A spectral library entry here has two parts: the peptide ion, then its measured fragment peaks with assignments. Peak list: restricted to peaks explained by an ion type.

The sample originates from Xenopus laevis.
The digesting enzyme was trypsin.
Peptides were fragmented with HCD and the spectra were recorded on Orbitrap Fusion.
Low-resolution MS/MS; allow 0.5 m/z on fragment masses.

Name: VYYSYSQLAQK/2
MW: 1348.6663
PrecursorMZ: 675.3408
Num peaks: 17
129.16 47 y1-H2O or y2-H2O 2+
136.06 100 imm. Y
147.06 18 y1
235.10 69 a2
263.12 25 b2
346.16 16 y3
426.18 7 b3
459.21 18 y4
513.22 9 b4
837.37 15 y7
838.47 6 y7 13C
924.42 40 y8
925.41 20 y8 13C
1070.42 10 y9-NH3
1087.46 41 y9
1088.54 32 y9 13C
1250.61 4 y10
P(correct): 99%

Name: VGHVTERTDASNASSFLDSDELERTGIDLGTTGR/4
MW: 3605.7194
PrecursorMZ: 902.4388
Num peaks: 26
175.09 4 y1
266.16 3 a3
294.19 36 b3
365.22 8 a4
393.17 12 b4
491.08 4 y5
498.28 9 b9 2+
574.03 8 y11 2+
604.32 27 y6
634.52 33 b12 2+
670.32 26 b13 2+
713.38 19 b14 2+
748.00 21 b15-H2O 2+
759.52 15 y14 2+
860.54 43 y16 2+
877.88 16 b17-H2O 2+
898.33 49 precursor-H2O 4+
918.17 63 y17 2+
974.71 58 y18 2+
1091.73 54 y20 2+
1105.69 100 y31 3+
1135.23 74 y21 2+
1170.47 23 y22 2+
1227.75 6 y23 2+
1338.67 6 b13
1425.70 3 b14
P(correct): 99%

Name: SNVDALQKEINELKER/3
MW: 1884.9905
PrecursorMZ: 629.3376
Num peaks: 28
157.07 27 y1-H2O
175.10 14 y1
202.01 94 b2
284.10 12 b3-NH3
399.15 11 b4-NH3
432.21 15 y3
487.16 11 b5
529.32 17 y13 3+
545.35 16 y4
579.94 42 y9 2+
623.46 24 precursor-H2O 3+
634.89 20 y10-H2O 2+
700.51 21 y11 2+
735.93 41 y12 2+
788.32 32 y6
789.35 15 y6 13C
793.59 100 y13 2+
843.05 67 y14 2+
901.55 20 y7
902.50 11 y7 13C
985.54 6 b9
1030.49 39 y8
1031.59 25 y8 13C
1158.64 22 y9
1159.65 13 y9 13C
1269.64 11 y10-NH3
1286.70 10 y10
1287.77 7 y10 13C
P(correct): 99%

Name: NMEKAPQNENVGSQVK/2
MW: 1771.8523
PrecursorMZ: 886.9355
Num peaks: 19
129.10 43 y1-H2O
147.05 14 y1
218.13 21 a2
246.08 41 b2 or y2
375.05 33 b3
518.28 26 y5
574.27 58 b5
600.46 16 y11 2+
731.27 25 y7
878.12 42 precursor-H2O 2+
974.49 13 y9
1025.42 11 b9-NH3
1102.62 9 y10
1181.55 13 y11-H2O
1199.58 100 y11
1200.54 53 y11 13C
1270.68 19 y12
1271.64 19 y12 13C
1527.69 8 b14 or y14
P(correct): 99%